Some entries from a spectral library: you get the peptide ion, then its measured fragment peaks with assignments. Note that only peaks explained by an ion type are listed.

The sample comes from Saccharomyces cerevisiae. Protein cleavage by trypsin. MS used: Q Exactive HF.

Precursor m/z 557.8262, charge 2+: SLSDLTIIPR
86.097 49 immonium L/I
112.087 2 immonium R-NH3
158.092 2 y1-NH3+
173.128 100 a2+
183.113 2 b2-H2O+
187.144 4 internal LT-CO
197.128 3 internal LT-H2O
199.180 4 internal II-CO
201.123 26 b2+
215.139 9 internal LT
227.175 3 internal II
254.161 1 y2-H2O+
255.145 19 y2-NH3+
270.145 3 b3-H2O+
272.172 24 y2+
288.155 2 b3+
298.140 3 internal LSD-H2O
310.212 7 internal LTI-H2O
316.150 5 internal LSD
328.222 3 internal LTI
368.229 3 y3-NH3+
385.255 11 y3+
403.181 3 b4+
417.197 6 internal SDLT
498.339 15 y4+
599.387 29 y5+
694.461 2 y6-H2O+
712.471 20 y6+
827.497 6 y7+
896.517 2 y8-H2O+
914.530 19 y8+
P(correct): 0.99

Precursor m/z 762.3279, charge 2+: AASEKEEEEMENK
115.087 15 a2+
129.102 100 y1-H2O+
143.081 20 b2+
147.113 16 y1+
212.103 7 b3-H2O+
230.114 5 b3+
244.129 13 y2-NH3+
261.155 34 y2+
370.126 4 internal EEE-H2O
372.189 6 y3-H2O+
388.134 4 internal EEE
521.238 8 y4+
583.253 5 y9++
779.323 7 y6+
874.369 4 b8+
1037.410 15 y8+
P(correct): 0.99

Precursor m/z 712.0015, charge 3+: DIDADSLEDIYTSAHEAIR
159.076 8 internal SA
187.071 11 internal DA
201.123 100 a2+
215.139 2 internal LE-CO
229.118 23 b2+
243.134 6 internal LE
245.077 6 internal ED
256.092 2 internal ADS-H2O
265.118 1 internal YT
274.104 1 internal ADS
277.154 1 internal IY
302.098 6 internal DAD
316.149 1 a3+
338.144 2 internal AHE
344.145 10 b3+
358.159 7 internal LED
359.241 8 y3+
389.130 4 internal DADS
392.209 2 y7++
442.733 1 y8++
445.193 4 internal DSLE
488.282 4 y4+
608.311 1 y5-NH3+
625.340 9 y5+
696.378 7 y6+
783.411 16 y7+
884.458 26 y8+
1029.504 2 y9-H2O+
1047.522 38 y9+
1160.604 14 y10+
1275.633 17 y11+
1386.656 2 y12-H2O+
1404.672 12 y12+
P(correct): 0.99

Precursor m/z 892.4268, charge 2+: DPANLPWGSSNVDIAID
157.133 69 internal IA-CO
169.097 11 internal PA
183.149 8 internal LP-CO
185.128 33 internal IA
211.145 4 internal LP
213.087 16 b2+
228.134 8 internal NL
229.118 20 y2-H2O+
247.129 26 y2+
266.113 14 b3-H2O+
283.140 35 internal PAN
300.155 13 y3-H2O+
341.161 18 internal PWG
380.156 9 b4-H2O+
381.140 15 b4-NH3+
396.224 29 internal PANL
398.167 75 b4+
416.177 9 internal SNVD
428.194 15 internal PWGS
483.255 18 a5+
494.224 17 b5-NH3+
511.251 100 b5+
591.278 9 b6-NH3+
608.302 11 b6+
629.268 22 internal PWGSSN
777.354 4 b7-NH3+
794.384 18 b7+
834.379 4 b8-NH3+
851.402 14 b8+
920.423 4 b9-H2O+
938.433 12 b9+
1007.447 4 b10-H2O+
1121.497 4 b11-H2O+
1122.490 8 b11-NH3+
1139.514 10 b11+
1238.580 4 b12+
1336.578 4 b13-NH3+
1353.609 12 b13+
P(correct): 0.99